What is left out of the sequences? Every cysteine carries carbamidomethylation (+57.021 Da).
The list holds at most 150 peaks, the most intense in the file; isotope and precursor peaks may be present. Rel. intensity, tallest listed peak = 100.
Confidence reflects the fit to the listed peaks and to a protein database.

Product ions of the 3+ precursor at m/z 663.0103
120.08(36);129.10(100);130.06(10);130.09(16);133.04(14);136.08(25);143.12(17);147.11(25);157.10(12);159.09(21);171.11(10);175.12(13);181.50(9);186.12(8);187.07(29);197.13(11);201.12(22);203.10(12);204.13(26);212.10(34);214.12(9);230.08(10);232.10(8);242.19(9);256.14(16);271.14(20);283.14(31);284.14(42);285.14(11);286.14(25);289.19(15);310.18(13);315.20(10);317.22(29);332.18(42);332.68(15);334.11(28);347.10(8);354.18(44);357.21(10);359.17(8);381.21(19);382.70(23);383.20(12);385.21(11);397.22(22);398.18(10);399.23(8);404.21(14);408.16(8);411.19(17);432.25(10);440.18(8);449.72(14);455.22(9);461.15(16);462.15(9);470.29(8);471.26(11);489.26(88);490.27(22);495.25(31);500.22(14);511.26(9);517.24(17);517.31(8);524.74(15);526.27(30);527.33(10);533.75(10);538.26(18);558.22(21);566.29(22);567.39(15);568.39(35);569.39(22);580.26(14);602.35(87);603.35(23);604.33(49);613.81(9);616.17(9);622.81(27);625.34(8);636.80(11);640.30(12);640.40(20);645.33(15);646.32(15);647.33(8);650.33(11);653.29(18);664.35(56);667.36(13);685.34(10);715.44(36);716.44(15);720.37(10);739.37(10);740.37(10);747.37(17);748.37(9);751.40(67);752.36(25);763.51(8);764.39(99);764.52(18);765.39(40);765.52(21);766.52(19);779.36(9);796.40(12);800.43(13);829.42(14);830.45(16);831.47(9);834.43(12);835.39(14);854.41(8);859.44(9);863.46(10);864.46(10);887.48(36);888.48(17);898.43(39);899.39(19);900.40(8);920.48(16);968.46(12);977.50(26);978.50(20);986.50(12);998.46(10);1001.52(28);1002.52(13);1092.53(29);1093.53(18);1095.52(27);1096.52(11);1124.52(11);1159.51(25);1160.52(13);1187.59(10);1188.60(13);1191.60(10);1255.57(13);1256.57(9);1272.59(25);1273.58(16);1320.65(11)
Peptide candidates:
- LKDLGLCGENGDILGDLGK, firm
PTMs: only the fixed ones
Theoretical neutral mass: 1986.0092 Da
Mass error: -0.1 ppm
Share of listed intensity explained: 28%
Bonds covered: 16 of 18
Precursor neutral mass: 1986.009 Da
Peaks accounted for:
147.11 y1 +K
204.13 y2 +G
317.22 y3 +L
432.25 y4 +D
489.26 y5 +G
602.35 y6 +L
715.44 y7 +I
830.45 y8 +D
887.48 y9 +G
1001.52 y10 +N
1187.59 y12 +GE
242.19 b2 +LK
357.21 b3 +D
470.29 b4 +L
527.33 b5 +G
640.40 b6 +L
800.43 b7 +C
986.50 b9 +GE
1272.59 b12 +NGD
636.80 b12^2+
129.10 y1-H2O
130.09 y1-NH3
186.12 y2-H2O
471.26 y5-H2O
1255.57 b12-NH3
286.14 int DLG
347.10 int CGE
399.23 int DLGL
133.04 imm(C(cam))
490.27 y5 iso1
603.35 y6 iso1
716.44 y7 iso1
888.48 y9 iso1
1002.52 y10 iso1
1188.60 y12 iso1
1256.57 b12-NH3 iso1

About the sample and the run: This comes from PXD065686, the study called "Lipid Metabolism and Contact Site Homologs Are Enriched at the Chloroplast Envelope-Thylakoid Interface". Taxonomy: Lathyrus oleraceus. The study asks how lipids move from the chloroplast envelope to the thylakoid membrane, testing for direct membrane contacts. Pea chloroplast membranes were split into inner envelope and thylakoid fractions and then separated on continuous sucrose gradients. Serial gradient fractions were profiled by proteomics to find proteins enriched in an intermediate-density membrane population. The sample: material: chloroplast membrane fraction; extract: sucrose gradient membrane fraction, in-gel tryptic digest. Proteins were subjected to digestion with trypsin. Mass spectrometer: Orbitrap Eclipse.